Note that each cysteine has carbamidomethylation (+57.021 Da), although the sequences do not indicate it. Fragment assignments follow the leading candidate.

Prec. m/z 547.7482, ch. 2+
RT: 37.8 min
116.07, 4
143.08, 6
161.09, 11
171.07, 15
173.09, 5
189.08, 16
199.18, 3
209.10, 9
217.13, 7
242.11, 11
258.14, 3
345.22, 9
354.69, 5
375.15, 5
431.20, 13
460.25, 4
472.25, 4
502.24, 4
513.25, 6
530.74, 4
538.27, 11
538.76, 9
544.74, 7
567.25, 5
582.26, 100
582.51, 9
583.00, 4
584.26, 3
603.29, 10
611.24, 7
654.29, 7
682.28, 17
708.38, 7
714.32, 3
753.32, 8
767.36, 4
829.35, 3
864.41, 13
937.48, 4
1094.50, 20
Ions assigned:
767.36 y6
864.41 y7
258.14 y2-NH3
538.76 prec-H2O++
1094.50 prec
Possible peptides:
  ETPFETDQK - probable, 90%
Explained intensity: 12%; From protein: Aminopeptidase (CSP5_0502, A0A1N5T8T2); Protein positions: 52-60

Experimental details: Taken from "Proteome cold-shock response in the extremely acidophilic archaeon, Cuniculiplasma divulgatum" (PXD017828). Species: Cuniculiplasma divulgatum. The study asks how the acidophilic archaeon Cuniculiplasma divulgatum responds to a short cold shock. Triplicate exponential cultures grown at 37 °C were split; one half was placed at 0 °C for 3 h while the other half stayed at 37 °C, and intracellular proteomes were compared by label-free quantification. Experimental condition: strain: S5 (JCM 30642T); material: cells; medium: modified DSMZ medium 88. Digested with trypsin.